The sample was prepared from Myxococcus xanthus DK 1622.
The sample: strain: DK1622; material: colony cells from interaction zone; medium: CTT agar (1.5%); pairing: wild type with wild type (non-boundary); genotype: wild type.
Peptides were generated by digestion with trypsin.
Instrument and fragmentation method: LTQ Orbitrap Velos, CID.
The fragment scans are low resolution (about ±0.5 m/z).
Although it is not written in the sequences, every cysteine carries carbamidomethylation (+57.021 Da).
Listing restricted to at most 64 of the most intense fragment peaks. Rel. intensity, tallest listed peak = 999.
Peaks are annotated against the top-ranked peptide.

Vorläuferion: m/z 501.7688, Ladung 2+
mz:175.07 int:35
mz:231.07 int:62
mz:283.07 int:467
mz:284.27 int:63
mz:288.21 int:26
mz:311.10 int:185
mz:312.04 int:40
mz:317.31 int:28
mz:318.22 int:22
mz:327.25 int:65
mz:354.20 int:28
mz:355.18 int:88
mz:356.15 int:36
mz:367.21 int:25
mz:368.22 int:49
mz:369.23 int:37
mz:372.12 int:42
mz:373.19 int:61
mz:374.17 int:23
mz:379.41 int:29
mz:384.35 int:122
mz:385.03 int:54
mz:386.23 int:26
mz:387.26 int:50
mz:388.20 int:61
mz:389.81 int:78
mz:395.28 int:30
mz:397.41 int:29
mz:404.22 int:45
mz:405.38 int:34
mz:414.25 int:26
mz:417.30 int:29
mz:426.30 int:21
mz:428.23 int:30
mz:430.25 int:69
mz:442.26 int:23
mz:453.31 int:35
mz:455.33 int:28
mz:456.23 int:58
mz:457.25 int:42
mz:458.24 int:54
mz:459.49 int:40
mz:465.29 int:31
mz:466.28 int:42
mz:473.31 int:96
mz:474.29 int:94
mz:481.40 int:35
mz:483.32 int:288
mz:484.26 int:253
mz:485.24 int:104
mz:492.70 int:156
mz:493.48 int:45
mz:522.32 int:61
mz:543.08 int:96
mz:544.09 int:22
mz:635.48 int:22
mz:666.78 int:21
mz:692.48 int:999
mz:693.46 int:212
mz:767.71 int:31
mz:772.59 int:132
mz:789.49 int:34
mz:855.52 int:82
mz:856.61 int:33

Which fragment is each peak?
522.32 is y4, 635.48 is y5 +L, 692.48 is y6 +G, 855.52 is y7 +Y, 311.10 is b2 +FY, 368.22 is b3 +G, 481.40 is b4 +L, 283.07 is a2, 492.70 is p-H2O(2+), 693.46 is y6 iso1

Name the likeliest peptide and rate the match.
FYGLFLDK (confidence 95%)

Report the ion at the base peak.
The annotation at m/z 692.48 is y6, which stands for the last 6 residues (GLFLDK), charge 1+.